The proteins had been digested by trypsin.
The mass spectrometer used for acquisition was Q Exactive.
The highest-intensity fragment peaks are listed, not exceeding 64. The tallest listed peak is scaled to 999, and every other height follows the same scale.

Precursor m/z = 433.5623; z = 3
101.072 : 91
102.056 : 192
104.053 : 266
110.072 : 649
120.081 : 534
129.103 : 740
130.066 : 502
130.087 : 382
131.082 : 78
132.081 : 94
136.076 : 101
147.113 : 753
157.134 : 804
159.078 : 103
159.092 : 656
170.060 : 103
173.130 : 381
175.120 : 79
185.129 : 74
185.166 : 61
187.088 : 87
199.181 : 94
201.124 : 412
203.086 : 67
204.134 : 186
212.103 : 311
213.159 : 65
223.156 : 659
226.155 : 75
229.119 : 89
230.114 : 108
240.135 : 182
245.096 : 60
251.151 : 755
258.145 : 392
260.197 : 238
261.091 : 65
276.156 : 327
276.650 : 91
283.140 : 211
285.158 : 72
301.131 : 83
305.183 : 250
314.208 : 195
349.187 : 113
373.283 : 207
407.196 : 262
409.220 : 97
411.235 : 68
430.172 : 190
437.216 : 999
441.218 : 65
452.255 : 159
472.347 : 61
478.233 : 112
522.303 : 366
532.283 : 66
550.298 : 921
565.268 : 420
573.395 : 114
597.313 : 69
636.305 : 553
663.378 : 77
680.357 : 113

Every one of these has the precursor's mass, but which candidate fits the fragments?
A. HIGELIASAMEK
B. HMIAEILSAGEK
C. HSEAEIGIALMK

(A)
Match counts for b and y ions: 12 for A, 2 for B and 1 for C.

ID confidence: 99%
Fragment ions:
437.216 b(4)
550.298 b(5)
157.134 IA-CO internal
251.151 b(2)
147.113 y(1)
129.103 y(1)-H2O
223.156 a(2)
110.072 H immonium
636.305 y(6)
130.066 y(2)-NH3^2
565.268 y(5)
258.145 y(2)-H2O
130.087 y(1)-NH3
522.303 a(5)
276.156 y(2)
212.103 ASA-H2O internal
104.053 M immonium
407.196 y(3)
283.140 y(5)^2
102.056 E immonium
478.233 y(4)
230.114 ASA internal
159.078 AS internal
409.220 a(4)
131.082 AS-CO internal
663.378 b(6)
185.129 IA internal
411.235 b(8)^2
203.086 AM internal
532.283 b(5)-H2O
261.091 ME internal